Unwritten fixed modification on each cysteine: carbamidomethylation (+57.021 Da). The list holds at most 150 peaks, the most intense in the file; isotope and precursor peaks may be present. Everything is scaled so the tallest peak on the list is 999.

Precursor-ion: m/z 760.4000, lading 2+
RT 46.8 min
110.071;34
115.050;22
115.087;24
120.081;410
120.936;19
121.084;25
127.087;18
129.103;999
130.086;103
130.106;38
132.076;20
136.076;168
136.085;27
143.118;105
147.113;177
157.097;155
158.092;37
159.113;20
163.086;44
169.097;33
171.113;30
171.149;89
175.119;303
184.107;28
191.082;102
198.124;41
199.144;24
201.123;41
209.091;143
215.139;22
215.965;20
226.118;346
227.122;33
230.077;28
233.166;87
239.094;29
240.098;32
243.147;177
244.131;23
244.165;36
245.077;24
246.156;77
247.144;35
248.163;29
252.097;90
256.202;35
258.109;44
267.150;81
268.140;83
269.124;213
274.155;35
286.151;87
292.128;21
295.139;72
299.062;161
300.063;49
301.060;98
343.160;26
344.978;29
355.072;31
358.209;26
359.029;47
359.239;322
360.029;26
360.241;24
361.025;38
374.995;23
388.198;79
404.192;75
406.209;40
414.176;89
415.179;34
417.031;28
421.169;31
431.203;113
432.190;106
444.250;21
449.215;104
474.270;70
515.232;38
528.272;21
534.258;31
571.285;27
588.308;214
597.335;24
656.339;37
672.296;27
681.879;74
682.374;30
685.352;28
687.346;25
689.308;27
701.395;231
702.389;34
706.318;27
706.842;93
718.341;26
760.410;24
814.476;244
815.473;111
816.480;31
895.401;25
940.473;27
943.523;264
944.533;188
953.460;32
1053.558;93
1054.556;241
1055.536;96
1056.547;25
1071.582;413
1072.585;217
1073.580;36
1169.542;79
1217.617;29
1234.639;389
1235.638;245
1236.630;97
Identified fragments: 175.119 y1 | 246.156 y2 | 359.239 y3 | 474.270 y4 | 588.308 y5 | 701.395 y6 | 814.476 y7 | 943.523 y8 | 1071.582 y9 | 1234.639 y10 | 681.879 y11++ | 286.151 b2 | 449.215 b3 | 706.318 b5 | 158.092 y1-NH3 | 571.285 y5-NH3 | 1053.558 y9-H2O | 1054.556 y9-NH3 | 1217.617 y10-NH3 | 268.140 b2-H2O | 269.124 b2-NH3 | 431.203 b3-H2O | 432.190 b3-NH3 | 230.077 int ND | 240.098 int QE-H2O | 258.109 int QE | 292.128 int YQ | 343.160 int IND | 421.169 int YQE | 534.258 int YQEL | 136.076 imm. Y | 360.241 y3 iso1 | 815.473 y7 iso1 | 816.480 y7 iso2 | 944.533 y8 iso1 | 1072.585 y9 iso1 | 1073.580 y9 iso2 | 1235.638 y10 iso1
Candidates:
  (+43.01)-NKYQELINDIAR	0.99
PTMs: carbamylation on the N-terminus
Theoretical neutral mass: 1518.7791 Da
Precursor mass error: +4.2 ppm
Intensity explained: 47%
Source protein: Ras GTPase-activating-like protein IQGAP1 (IQGAP1, P46940)
Observed mass: 1518.785 Da

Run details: This one is from Homo sapiens. Conditions of this sample: material: lung tissue; clinical group: lung squamous cell carcinoma tumor; method: label-free LC-MS/MS, Q Exactive, basic reversed-phase fractionation; fraction: bRPLC fraction 08. Proteolysis was carried out with trypsin. The fragments were produced by HCD.